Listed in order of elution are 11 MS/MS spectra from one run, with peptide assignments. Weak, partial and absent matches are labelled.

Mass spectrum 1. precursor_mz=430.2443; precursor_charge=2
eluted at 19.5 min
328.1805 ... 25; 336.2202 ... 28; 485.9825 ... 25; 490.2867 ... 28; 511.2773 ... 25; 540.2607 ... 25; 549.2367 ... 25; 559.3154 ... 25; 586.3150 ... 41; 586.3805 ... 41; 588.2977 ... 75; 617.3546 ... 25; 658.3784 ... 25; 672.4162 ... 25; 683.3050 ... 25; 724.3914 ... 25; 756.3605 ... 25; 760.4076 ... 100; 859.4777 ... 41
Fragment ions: -
Hits: unassigned

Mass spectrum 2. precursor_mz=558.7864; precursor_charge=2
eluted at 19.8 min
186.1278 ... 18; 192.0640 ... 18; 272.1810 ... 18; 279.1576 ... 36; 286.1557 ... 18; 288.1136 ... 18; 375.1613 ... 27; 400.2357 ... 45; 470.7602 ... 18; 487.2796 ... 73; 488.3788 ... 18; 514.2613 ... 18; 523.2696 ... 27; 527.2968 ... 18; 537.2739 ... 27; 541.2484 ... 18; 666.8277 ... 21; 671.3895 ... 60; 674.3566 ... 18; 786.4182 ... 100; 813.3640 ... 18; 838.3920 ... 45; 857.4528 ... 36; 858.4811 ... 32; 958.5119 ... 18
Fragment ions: {"786.4182": "y8", "671.3895": "y7", "400.2357": "y4", "857.4528": "y9", "523.2696": "y11++", "514.2613": "y11-H2O++", "286.1557": "y3-NH3", "470.7602": "y10-H2O++", "958.5119": "y10"}
Hits: {"ASTADLASPAGR": "98%"}
Molecular formula: C45H77N15O18; Protein: Pectinesterase (PECS-1.1, A0A3L6FHM0); Stretches of unproven order: L6-S8, P9-R12

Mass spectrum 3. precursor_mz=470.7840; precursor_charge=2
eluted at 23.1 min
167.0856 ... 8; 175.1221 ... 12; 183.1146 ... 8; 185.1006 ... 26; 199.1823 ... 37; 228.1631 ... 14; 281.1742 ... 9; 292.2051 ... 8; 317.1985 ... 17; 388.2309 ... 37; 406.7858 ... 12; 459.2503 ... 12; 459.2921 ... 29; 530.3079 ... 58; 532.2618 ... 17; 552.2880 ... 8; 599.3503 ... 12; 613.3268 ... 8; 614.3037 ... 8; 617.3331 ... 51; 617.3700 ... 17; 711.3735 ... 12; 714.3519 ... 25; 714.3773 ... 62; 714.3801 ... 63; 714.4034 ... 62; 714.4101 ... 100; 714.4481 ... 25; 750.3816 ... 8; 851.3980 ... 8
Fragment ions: {"714.3801": "y8", "530.3079": "y6", "617.3331": "y7", "199.1823": "a2", "388.2309": "y4", "317.1985": "y3", "175.1221": "y1", "459.2503": "y5"}
Hits: {"LLPSAAAAAR": "98%"}
Molecular formula: C41H73N13O12; Stretches of unproven order: none

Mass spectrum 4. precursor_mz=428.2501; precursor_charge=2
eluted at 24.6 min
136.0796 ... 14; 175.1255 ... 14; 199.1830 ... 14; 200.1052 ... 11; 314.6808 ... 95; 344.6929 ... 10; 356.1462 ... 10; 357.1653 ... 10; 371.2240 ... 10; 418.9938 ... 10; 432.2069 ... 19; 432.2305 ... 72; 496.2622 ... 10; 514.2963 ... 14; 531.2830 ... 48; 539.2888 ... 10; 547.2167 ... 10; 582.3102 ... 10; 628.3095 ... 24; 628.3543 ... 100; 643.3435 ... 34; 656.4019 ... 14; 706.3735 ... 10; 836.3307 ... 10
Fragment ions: -
Hits: no peptide assigned

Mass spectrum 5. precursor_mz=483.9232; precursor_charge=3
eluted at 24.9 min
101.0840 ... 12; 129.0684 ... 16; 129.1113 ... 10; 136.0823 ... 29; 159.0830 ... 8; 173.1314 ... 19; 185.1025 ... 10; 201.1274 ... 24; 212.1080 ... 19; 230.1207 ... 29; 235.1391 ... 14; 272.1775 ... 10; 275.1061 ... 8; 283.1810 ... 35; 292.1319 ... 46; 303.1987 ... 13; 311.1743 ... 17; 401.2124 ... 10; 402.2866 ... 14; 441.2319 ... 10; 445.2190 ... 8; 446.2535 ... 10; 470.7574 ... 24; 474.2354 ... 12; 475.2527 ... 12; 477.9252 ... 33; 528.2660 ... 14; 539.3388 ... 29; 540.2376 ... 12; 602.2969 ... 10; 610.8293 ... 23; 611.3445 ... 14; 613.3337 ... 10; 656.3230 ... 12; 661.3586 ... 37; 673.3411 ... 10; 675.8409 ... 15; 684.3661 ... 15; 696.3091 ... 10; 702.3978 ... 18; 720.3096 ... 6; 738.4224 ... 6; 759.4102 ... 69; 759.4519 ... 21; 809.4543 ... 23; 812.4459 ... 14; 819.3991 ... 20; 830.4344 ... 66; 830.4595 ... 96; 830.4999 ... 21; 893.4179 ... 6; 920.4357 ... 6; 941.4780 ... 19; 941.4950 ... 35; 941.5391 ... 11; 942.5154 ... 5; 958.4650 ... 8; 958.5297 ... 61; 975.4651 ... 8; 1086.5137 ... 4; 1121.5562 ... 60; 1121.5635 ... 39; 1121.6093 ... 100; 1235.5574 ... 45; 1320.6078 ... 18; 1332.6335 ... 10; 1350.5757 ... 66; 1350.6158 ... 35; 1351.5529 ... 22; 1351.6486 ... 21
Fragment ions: {"830.4595": "y8", "759.4102": "y7", "958.5297": "y9", "292.1319": "internal-AGY", "1121.5635": "y10", "661.3586": "y12++", "477.9252": "p-H2O+++", "230.1207": "b3", "539.3388": "y5", "610.8293": "y11++", "212.1080": "b3-H2O", "941.4780": "y9-NH3", "702.3978": "y6", "311.1743": "b4-H2O", "129.0684": "b2", "402.2866": "y4", "303.1987": "y3", "474.2354": "b5-H2O", "602.2969": "b6-H2O", "673.3411": "b7-H2O", "893.4179": "b9-H2O"}
Hits: {"GATVYQAGYHVGVK": "99%"}
Molecular formula: C66H100N18O19; Stretches of unproven order: G1-A2, G12-K14

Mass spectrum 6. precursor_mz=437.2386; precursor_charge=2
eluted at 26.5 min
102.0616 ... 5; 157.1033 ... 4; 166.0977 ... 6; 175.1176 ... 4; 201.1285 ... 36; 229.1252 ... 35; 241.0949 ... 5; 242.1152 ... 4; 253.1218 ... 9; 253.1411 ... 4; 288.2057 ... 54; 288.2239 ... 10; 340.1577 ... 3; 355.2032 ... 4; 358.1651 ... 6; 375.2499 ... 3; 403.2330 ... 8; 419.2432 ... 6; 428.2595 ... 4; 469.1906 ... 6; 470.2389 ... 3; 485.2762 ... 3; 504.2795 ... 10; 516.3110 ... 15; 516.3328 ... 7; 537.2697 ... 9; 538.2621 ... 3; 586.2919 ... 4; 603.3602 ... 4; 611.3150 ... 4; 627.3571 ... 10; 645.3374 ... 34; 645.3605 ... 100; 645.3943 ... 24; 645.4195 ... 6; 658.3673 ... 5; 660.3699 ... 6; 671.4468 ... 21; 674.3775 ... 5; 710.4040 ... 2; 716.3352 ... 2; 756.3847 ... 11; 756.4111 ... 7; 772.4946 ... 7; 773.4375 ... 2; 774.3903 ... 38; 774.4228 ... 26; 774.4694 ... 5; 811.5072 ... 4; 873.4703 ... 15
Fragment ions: {"645.3605": "y5", "288.2057": "y2", "774.3903": "y6", "201.1285": "a2", "229.1252": "b2", "516.3110": "y4", "873.4703": "p", "756.3847": "y6-H2O", "627.3571": "y5-H2O", "403.2330": "y3", "358.1651": "b3", "175.1176": "y1", "586.2919": "b5", "340.1577": "b3-H2O"}
Hits: {"VEELDLR": "95%"}
Molecular formula: C37H64N10O14; Stretches of unproven order: none

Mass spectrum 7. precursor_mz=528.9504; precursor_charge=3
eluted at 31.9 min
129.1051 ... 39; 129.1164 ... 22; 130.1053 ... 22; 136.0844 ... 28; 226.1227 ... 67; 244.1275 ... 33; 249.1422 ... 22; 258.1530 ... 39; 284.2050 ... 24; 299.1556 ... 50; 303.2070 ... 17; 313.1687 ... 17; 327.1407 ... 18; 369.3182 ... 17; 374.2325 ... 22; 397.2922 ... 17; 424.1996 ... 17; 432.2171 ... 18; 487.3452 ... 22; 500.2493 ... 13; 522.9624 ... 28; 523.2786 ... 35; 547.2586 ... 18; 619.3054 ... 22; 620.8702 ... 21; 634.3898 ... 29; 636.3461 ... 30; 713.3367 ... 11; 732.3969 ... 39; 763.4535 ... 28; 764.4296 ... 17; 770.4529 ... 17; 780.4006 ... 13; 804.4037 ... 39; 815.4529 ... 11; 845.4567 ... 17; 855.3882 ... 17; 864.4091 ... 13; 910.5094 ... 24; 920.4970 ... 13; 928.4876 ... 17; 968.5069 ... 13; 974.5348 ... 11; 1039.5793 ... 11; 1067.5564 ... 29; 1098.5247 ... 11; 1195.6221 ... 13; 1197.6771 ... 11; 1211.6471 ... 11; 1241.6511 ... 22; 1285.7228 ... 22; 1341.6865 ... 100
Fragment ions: {"1341.6865": "y11", "226.1227": "b2-H2O", "129.1051": "y1-H2O", "258.1530": "y2-NH3", "804.4037": "b7-H2O", "523.2786": "p-NH3+++", "244.1275": "b2", "634.3898": "y5", "763.4535": "y6", "522.9624": "p-H2O+++", "910.5094": "y7", "374.2325": "y3", "432.2171": "b4", "1098.5247": "b9"}
Hits: {"DKTSDKFEFIVQK": "90%"}
Molecular formula: C72H113N17O23; Stretches of unproven order: D1-K2, T3-S4, D5-K6, V11-K13

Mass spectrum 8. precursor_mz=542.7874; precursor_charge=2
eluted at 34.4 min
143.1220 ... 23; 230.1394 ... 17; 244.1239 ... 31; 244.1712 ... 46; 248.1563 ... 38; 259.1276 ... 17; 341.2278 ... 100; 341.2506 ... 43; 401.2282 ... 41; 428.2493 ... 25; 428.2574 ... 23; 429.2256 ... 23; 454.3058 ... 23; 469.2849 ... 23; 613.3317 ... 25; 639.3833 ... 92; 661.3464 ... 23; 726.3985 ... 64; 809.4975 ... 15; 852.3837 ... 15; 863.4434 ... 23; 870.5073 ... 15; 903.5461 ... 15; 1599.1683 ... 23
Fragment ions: {"341.2278": "y3", "726.3985": "y7", "244.1712": "y2", "244.1239": "b2", "454.3058": "y4"}
Hits: {"KDDNASLPPK": "90%"}
Molecular formula: C46H77N13O17; Stretches of unproven order: K1-D2, N4-S6, P9-K10

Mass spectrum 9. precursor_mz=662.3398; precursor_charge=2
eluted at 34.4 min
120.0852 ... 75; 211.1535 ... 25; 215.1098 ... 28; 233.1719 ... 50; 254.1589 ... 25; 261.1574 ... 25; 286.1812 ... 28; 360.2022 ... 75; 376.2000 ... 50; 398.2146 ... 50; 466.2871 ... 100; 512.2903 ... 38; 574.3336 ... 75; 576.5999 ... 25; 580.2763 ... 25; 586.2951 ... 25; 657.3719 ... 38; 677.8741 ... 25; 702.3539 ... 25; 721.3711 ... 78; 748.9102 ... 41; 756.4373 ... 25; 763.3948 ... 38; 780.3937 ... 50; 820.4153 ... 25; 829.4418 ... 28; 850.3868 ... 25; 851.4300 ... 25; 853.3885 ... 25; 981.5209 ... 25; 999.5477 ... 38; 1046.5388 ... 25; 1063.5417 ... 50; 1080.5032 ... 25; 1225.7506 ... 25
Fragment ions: {"721.3711": "y6", "120.0852": "a1", "360.2022": "y3", "574.3336": "y5", "376.2000": "b3", "233.1719": "a2", "1063.5417": "y9", "657.3719": "y6-CH4SO", "261.1574": "b2", "580.2763": "y10-NH3++", "586.2951": "b5-NH3", "756.4373": "y7-CH4SO", "820.4153": "y7", "851.4300": "b7", "1046.5388": "y9-NH3"}
Hits: {"FLDQVM(+15.99)TLGQR": "90%"}
Molecular formula: C57H94N16O18S; Stretches of unproven order: F1-L2, G9-R11

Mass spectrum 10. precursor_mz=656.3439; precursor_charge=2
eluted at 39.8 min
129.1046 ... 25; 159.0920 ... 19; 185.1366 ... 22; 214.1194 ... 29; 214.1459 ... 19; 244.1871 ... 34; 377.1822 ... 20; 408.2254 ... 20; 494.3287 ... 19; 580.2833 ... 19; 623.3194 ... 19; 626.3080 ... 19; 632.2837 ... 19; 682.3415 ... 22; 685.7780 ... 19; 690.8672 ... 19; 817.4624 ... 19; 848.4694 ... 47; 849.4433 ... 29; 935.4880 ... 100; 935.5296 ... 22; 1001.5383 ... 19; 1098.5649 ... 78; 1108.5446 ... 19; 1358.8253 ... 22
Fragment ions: {"935.4880": "y8", "1098.5649": "y9", "214.1194": "b2", "129.1046": "y1-H2O", "377.1822": "b3", "159.0920": "imm W"}
Hits: {"VNYPTGWALYK": "80%"}

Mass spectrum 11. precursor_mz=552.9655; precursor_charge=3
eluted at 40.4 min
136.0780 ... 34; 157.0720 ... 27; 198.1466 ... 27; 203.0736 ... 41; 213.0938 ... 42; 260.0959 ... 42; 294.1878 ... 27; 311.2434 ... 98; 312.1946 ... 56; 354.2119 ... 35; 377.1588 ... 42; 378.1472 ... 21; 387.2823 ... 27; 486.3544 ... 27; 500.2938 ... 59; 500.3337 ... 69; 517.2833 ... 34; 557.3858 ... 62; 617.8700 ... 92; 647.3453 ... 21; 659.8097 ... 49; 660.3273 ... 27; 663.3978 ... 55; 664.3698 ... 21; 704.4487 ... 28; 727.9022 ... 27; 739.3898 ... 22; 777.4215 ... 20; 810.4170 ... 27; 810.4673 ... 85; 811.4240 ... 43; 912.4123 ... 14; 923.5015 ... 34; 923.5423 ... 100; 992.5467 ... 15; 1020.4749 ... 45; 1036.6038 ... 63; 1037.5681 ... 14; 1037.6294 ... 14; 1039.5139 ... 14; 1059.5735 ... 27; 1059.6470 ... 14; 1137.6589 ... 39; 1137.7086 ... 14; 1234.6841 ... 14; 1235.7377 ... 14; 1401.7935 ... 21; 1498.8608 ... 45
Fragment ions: {"923.5423": "y8", "617.8700": "y11++", "810.4673": "y7", "500.3337": "y5", "1036.6038": "y9", "312.1946": "internal-PTI", "663.3978": "y6", "260.0959": "b3", "203.0736": "b2", "1137.6589": "y10", "354.2119": "internal-PAGK", "136.0780": "imm Y", "294.1878": "internal-PTI-H2O", "727.9022": "y13++", "1234.6841": "y11"}
Hits: {"SDGYPTILFYPAGKK": "90%"}
Molecular formula: C79H117N17O22; Stretches of unproven order: S1-D2, P11-K15

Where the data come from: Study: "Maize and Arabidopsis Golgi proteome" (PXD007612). Organisms in this study: Arabidopsis thaliana and Zea mays. Digestion: trypsin. Acquisition instrument: TripleTOF 5600.